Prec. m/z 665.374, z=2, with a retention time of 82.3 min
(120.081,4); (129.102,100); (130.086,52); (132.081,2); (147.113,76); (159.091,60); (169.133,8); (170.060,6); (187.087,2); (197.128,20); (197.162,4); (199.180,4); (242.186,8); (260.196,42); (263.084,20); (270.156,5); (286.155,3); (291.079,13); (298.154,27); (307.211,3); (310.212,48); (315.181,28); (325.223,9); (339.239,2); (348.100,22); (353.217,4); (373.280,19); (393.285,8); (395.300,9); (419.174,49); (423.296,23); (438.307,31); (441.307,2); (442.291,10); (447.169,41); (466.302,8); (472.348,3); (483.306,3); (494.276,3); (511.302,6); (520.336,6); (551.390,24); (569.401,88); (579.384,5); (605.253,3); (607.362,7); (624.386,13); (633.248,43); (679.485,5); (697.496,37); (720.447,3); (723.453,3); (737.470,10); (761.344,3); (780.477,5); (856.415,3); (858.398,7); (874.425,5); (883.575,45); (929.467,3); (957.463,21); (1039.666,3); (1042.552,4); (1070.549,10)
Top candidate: C[Pyro-carbamidomethyl]FGVWKPVLLK (0.75)
Precursor neutral mass: 1328.733 Da
Assigned peaks: 120.081 imm F, 129.102 y(1)-H2O, 130.086 y(1)-NH3, 147.113 y(1), 159.091 imm W, 169.133 int PV-CO, 197.128 int PV, 242.186 y(2)-H2O, 260.196 y(2), 263.084 a(2), 286.155 int VW, 291.079 b(2), 310.212 int PVL, 315.181 int WK, 325.223 int KPV, 348.100 b(3), 373.280 y(3), 419.174 a(4), 423.296 int PVLL, 438.307 int KPVL, 442.291 y(7)^2, 447.169 b(4), 472.348 y(4), 511.302 int VWKP, 520.336 y(9)^2, 569.401 y(5), 605.253 a(5), 633.248 b(5), 697.496 y(6), 761.344 b(6), 858.398 b(7), 883.575 y(7), 929.467 a(8), 957.463 b(8), 1039.666 y(9), 1042.552 a(9), 1070.549 b(9)

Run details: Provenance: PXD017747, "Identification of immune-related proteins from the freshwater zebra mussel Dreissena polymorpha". The sample is from Dreissena polymorpha. enzyme=trypsin. Recorded on Q Exactive HF.